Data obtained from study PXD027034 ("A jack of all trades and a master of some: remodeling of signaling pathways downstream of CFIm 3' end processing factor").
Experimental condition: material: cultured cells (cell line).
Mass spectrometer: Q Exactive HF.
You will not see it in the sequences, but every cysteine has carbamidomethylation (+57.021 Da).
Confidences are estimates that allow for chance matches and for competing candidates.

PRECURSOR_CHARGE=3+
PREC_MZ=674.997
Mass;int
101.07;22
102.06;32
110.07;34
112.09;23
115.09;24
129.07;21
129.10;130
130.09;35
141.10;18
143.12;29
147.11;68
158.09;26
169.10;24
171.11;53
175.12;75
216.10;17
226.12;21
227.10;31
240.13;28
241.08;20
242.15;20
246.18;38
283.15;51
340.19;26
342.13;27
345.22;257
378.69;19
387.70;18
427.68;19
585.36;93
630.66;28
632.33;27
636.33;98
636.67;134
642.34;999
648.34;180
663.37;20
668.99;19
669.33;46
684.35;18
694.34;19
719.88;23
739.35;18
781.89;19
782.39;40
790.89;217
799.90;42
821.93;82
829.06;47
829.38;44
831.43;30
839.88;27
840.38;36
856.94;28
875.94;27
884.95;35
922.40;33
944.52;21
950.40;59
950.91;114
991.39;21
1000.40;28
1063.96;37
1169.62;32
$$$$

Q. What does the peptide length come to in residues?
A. Residue count: 18.

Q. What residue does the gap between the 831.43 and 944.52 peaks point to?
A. That is a gap of 113.09, so it matches leucine or isoleucine (L/I) (residue mass 113.08).

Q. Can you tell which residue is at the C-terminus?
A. It is arginine (R).

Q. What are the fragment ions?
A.
- 101.07: immonium Q
- 102.06: immonium E
- 112.09: immonium R-NH3
- 143.12: int. LG-CO
- 158.09: y1-NH3
- 171.11: int. LG
- 175.12: y1
- 216.10: int. SQ
- 226.12: int. PQ
- 242.15: int. QL
- 283.15: b3-H3PO4
- 345.22: y3
- 378.69: b7-H3PO4^2
- 427.68: b7^2
- 642.34: precursor-H3PO4^3
- 663.37: y12^2
- 668.99: precursor-H2O^3
- 790.89: b15-H3PO4^2
- 821.93: y15^2
- 831.43: y8
- 839.88: b15^2
- 840.38: b15^2 M+1
- 875.94: b17-H3PO4^2
- 884.95: y17-H3PO4^2
- 944.52: y9
- 1169.62: y11

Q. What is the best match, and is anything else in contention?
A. {"RGS[Phospho]STERPQLGSQVDLGR": "very likely"}

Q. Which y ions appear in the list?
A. y1, y3, y8, y9, y11, y12 and y15.

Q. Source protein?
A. BCL-6 corepressor-like protein 1 (BCORL1, Q5H9F3), residues 1031 to 1048.